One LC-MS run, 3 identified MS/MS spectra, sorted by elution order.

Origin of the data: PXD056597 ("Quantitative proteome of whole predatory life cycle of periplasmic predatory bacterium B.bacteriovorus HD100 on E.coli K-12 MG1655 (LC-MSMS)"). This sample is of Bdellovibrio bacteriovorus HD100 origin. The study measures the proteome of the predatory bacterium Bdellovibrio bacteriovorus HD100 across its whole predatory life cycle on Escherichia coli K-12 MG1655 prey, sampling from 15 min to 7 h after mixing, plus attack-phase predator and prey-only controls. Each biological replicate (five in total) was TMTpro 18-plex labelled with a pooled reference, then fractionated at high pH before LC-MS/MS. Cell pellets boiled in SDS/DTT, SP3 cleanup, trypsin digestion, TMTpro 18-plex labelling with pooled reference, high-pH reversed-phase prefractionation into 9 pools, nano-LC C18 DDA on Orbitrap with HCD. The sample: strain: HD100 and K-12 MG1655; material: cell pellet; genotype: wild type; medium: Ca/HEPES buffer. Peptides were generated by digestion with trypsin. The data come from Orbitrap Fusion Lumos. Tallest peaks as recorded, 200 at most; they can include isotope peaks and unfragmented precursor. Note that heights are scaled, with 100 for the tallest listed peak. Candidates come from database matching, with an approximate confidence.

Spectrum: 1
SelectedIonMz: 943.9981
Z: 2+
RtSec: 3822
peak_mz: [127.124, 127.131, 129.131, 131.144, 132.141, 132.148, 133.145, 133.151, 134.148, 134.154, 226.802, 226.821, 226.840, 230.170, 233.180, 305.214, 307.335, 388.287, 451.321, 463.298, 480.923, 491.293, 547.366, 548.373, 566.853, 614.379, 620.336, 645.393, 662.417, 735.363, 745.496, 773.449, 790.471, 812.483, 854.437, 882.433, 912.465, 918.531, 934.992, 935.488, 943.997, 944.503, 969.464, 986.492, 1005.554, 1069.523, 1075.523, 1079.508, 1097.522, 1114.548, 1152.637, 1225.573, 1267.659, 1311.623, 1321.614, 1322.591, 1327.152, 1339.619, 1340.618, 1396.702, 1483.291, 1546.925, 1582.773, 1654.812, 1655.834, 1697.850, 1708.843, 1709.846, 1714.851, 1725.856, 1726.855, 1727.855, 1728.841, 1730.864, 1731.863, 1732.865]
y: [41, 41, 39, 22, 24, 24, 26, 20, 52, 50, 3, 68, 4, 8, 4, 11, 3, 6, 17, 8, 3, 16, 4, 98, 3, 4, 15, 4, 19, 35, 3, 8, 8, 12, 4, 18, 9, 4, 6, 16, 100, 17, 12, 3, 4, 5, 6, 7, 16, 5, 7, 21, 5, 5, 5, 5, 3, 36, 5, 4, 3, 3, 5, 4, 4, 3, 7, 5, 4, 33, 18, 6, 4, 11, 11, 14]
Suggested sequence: [+304.2071]-WEDFSQQNPK[+304.2071] (secure)
Order not shown by the fragments: none
Peak annotations: 451.32: y1; 548.37: y2; 662.42: y3; 790.47: y4; 918.53: y5; 1005.55: y6; 1152.64: y7; 1267.66: y8; 1396.70: y9; 491.29: b1; 620.34: b2; 735.36: b3; 882.43: b4; 969.46: b5; 1097.52: b6; 1225.57: b7; 1339.62: b8; 645.39: y3-NH3; 773.45: y4-NH3; 1079.51: b6-H2O; 1321.61: b8-H2O; 1322.59: b8-NH3; 463.30: a1; 854.44: a4; 1069.52: a6; 1311.62: a8; 934.99: precursor-H2O 2+; 935.49: precursor-NH3 2+; 944.00: precursor 2+; 305.21: tag ion; 127.12: reporter; 127.13: reporter; 129.13: reporter; 131.14: reporter; 132.14: reporter; 132.15: reporter; 133.15: reporter; 133.15: reporter; 134.15: reporter; 134.15: reporter; 944.50: precursor 2+ iso1; 1340.62: b8 iso1

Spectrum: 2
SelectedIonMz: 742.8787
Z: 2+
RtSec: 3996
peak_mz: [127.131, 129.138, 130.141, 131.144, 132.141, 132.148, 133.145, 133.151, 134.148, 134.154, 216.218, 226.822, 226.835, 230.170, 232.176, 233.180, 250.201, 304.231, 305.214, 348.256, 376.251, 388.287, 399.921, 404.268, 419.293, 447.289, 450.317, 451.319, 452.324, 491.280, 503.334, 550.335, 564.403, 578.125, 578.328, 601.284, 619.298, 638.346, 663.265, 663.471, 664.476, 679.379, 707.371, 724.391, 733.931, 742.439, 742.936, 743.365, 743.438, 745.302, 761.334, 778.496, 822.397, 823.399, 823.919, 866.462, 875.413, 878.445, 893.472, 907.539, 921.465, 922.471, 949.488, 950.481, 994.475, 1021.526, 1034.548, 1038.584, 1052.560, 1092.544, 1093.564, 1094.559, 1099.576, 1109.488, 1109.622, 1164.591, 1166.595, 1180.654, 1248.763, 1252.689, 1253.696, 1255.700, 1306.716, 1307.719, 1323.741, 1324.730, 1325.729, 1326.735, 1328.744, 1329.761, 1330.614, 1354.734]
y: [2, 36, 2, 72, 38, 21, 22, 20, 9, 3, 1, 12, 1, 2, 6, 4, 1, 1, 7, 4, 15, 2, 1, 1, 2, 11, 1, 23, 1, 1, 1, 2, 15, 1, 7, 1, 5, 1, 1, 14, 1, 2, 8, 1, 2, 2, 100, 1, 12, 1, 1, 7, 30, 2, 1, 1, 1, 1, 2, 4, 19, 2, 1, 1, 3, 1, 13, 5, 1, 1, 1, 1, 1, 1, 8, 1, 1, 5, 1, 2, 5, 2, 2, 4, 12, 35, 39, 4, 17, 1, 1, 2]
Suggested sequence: [+304.2071]-ADFIDQMANR (probable)
Order not shown by the fragments: I4-D5, Q6-R10
Peak annotations: 619.30: y5; 994.48: y8; 376.25: b1; 491.28: b2; 638.35: b3; 866.46: b5; 348.26: a1; 305.21: tag ion; 127.13: reporter; 129.14: reporter; 130.14: reporter; 131.14: reporter; 132.14: reporter; 132.15: reporter; 133.15: reporter; 133.15: reporter; 134.15: reporter; 134.15: reporter
Looks chimeric with: [+304.2071]-AAMEDVLK[+304.2071] (2+), giving 447.29: b2; 451.32: y1; 564.40: y2; 578.33: b3; 663.47: y3; 707.37: b4; 778.50: y4; 822.40: b5; 907.54: y5; 921.47: b6; 1034.55: b7; 1038.58: y6; 1109.62: y7

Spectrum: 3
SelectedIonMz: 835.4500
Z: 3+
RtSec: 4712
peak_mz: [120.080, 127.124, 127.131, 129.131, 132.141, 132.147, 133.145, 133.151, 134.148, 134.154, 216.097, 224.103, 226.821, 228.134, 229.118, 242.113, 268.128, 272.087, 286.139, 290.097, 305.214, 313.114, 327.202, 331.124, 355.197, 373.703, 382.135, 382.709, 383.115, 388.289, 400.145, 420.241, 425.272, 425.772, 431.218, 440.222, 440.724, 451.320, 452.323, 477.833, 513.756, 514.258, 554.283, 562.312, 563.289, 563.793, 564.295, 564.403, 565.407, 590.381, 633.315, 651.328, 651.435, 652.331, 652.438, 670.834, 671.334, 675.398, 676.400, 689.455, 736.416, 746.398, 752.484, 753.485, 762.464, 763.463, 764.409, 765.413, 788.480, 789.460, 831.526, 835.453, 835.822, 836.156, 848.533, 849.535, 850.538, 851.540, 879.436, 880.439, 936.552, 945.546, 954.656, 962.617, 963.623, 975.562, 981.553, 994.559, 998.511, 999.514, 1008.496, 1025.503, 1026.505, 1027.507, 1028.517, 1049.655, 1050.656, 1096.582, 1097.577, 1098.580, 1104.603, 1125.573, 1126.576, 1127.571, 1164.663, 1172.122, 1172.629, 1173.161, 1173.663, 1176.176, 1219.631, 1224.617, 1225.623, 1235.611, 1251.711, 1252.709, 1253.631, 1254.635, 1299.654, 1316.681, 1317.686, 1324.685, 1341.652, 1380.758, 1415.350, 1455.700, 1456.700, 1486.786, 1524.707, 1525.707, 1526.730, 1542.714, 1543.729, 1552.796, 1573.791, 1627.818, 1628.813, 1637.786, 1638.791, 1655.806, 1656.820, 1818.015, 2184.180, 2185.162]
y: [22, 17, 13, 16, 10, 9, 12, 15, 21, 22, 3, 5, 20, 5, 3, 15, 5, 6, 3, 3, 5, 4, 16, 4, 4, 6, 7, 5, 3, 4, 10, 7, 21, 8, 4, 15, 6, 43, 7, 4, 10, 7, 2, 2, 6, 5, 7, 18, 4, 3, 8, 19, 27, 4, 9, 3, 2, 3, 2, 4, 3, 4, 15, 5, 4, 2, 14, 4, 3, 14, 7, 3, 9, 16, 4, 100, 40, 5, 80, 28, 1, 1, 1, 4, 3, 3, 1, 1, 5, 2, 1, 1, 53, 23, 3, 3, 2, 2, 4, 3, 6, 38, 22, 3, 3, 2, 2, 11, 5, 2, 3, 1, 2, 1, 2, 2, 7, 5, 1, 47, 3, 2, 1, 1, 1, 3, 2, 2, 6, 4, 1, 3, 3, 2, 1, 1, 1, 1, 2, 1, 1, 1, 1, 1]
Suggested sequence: [+304.2071]-DGSSIDFVQSDSLPTSLK[+304.2071] (secure)
Order not shown by the fragments: G2-S3, S10-D11
Peak annotations: 451.32: y1; 564.40: y2; 651.44: y3; 752.48: y4; 849.54: y5; 425.27: y5 2+; 962.62: y6; 1049.66: y7; 1251.71: y9; 420.24: b1; 564.30: b3; 651.33: b4; 764.41: b5; 879.44: b6; 1026.51: b7; 1125.57: b8; 1253.63: b9; 1455.70: b11; 1542.71: b12; 1655.81: b13; 831.53: y5-H2O; 633.32: b4-H2O; 746.40: b5-H2O; 1008.50: b7-H2O; 1235.61: b9-H2O; 1524.71: b12-H2O; 1637.79: b13-H2O; 1638.79: b13-NH3; 736.42: a5; 998.51: a7; 1097.58: a8; 1627.82: a13; 835.45: precursor 3+; 216.10: internal QS; 228.13: internal VQ; 229.12: internal ID; 268.13: internal PTS-H2O; 272.09: internal SDS-H2O; 286.14: internal PTS; 290.10: internal SDS; 313.11: internal QSD-H2O; 331.12: internal QSD; 120.08: imm(F); 305.21: tag ion; 127.12: reporter; 127.13: reporter; 129.13: reporter; 132.14: reporter; 132.15: reporter; 133.15: reporter; 133.15: reporter; 134.15: reporter; 134.15: reporter; 425.77: y5 2+ iso1; 452.32: y1 iso1; 565.41: y2 iso1; 652.33: b4 iso1; 652.44: y3 iso1; 753.49: y4 iso1; 765.41: b5 iso1; 850.54: y5 iso1; 851.54: y5 iso2; 880.44: b6 iso1; 963.62: y6 iso1; 999.51: a7 iso1; 1027.51: b7 iso1; 1028.52: b7 iso2; 1050.66: y7 iso1; 1098.58: a8 iso1; 1126.58: b8 iso1; 1127.57: b8 iso2; 1252.71: y9 iso1; 1254.64: b9 iso1; 1456.70: b11 iso1; 1525.71: b12-H2O iso1; 1543.73: b12 iso1; 1628.81: a13 iso1; 1656.82: b13 iso1
Looks chimeric with: [+304.2071]-TLAVYEDEVLDAK[+304.2071]K[+304.2071] (3+), giving 590.38: b3; 689.46: b4; 954.66: y3; 981.55: b6; 1096.58: b7; 1225.62: b8; 1324.69: b9; 1552.80: b11; 1818.02: y10